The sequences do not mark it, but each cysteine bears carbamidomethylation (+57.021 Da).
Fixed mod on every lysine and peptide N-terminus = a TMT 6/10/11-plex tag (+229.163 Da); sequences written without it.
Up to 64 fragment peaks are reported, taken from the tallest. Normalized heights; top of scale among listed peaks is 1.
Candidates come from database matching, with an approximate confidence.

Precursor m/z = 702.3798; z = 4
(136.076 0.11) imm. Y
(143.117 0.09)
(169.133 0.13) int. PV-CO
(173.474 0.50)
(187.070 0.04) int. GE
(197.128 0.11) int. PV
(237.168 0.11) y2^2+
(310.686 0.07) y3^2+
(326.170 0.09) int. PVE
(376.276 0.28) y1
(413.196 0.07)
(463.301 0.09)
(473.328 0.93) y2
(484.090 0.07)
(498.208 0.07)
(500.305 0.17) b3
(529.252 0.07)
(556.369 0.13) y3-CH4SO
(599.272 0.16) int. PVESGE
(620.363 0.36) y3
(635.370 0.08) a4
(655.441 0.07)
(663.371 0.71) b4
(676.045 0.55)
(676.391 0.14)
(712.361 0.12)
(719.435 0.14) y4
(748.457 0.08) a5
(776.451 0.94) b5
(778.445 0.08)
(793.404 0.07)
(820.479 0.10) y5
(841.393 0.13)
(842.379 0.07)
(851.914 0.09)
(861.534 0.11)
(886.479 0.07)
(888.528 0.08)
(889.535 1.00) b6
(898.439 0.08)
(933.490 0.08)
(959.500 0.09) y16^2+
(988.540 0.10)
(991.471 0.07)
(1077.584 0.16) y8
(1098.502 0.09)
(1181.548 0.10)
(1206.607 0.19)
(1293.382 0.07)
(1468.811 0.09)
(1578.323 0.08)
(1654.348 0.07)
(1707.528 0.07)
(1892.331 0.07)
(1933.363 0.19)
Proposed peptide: VGNYLIPVESGEIEGAETVM(ox)PK [firm, 99%]
PTMs: oxidation on M20
Formula: C119[13C]8H206N26[15N]2O40S
Precursor error: +0.9 ppm
Bond coverage: 10 of 21
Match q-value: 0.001
Measured neutral mass: 2805.490 Da

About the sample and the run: The material is from Chlamydomonas reinhardtii. Conditions of this sample: material: extracellular vesicles from culture medium. Proteolysis: trypsin. The mass spectrometer used was Orbitrap Fusion, with HCD as the fragmentation method.